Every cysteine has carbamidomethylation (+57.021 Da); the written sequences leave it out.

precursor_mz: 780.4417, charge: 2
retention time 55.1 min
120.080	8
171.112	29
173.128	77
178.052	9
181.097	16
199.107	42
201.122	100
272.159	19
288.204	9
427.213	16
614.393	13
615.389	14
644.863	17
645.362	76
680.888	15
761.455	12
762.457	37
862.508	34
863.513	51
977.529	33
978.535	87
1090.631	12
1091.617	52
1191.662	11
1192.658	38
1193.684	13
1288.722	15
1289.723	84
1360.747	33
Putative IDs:
1. TVAPTLDTFLNVIR | 99%
Mods: none | Molecular formula: C71H118N18O21 | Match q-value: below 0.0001 | Order not fixed by the main ion series: T1-V2, L10-V12, I13-R14
Ions assigned: {"201.122": "b2", "173.128": "a2", "862.508": "y7", "977.529": "y8", "272.159": "b3", "644.863": "y11(2+)", "427.213": "internal-PTLD", "1288.722": "y11", "614.393": "y5", "1090.631": "y9", "761.455": "y6", "1191.662": "y10", "288.204": "y2", "120.080": "Imm-F"}

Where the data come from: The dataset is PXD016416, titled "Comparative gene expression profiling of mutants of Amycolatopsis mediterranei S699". Taxonomy: Amycolatopsis mediterranei S699. Conditions of this sample: material: cells. Proteins were cut into peptides with trypsin. The instrument in this experiment was Q Exactive.